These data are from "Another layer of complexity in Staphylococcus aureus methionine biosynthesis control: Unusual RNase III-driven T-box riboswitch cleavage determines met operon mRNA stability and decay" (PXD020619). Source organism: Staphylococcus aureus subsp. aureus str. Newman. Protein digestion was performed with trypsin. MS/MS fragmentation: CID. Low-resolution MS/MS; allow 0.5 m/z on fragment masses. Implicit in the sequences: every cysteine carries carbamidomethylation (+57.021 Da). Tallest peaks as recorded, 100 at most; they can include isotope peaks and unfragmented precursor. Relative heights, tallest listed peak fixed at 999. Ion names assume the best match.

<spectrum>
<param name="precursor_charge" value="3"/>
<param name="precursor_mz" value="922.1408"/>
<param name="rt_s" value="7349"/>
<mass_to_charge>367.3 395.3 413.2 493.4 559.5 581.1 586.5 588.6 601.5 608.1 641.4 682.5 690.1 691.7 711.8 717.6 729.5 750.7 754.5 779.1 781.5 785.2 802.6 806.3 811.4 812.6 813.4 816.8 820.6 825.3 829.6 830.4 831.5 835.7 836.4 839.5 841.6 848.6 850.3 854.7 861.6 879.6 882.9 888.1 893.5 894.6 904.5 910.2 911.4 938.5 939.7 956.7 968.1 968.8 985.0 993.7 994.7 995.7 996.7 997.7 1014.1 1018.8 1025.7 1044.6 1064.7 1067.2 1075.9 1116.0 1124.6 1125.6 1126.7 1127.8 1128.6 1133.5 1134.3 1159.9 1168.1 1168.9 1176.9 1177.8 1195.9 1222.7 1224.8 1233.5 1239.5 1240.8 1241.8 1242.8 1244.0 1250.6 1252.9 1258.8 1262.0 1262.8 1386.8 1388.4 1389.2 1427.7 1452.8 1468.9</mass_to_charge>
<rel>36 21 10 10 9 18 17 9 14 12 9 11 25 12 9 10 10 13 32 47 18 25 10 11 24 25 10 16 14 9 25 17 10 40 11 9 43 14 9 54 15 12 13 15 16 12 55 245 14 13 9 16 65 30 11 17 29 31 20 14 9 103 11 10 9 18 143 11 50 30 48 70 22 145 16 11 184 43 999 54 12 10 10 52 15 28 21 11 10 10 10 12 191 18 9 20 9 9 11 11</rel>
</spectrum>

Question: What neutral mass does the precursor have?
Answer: From (m/z − 1.00728) × 3 we get 2763.401 Da.

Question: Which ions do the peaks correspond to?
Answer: y12^2 = 690.1, y13^2 +E = 754.5, y15^2 +SL = 854.7, y17^2 +VQ = 968.1, y18^2 +T = 1018.8, y19^2 +N = 1075.9, y20^2 +D = 1133.5, y21^2 +S = 1176.9, y23^2 +GI = 1262.0, y23^3 = 841.6, b4-H2O = 395.3

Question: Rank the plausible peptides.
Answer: {"ELGISDNTVQSLESMGFK(+8.01)EPTPIQK(+8.01)": "high"}

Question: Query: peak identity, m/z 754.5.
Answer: The ion at m/z 754.5 is y13^2, corresponding to the last 13 residues (ESMGFKEPTPIQK), charge 2+.

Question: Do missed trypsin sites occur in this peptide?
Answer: It has none.

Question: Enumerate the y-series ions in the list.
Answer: y12, y13, y15, y17, y18, y19, y20, y21 and y23.

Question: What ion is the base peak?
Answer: What appears at m/z 1176.9 is y21^2, namely the last 21 residues (SDNTVQSLESMGFKEPTPIQK), charge 2+.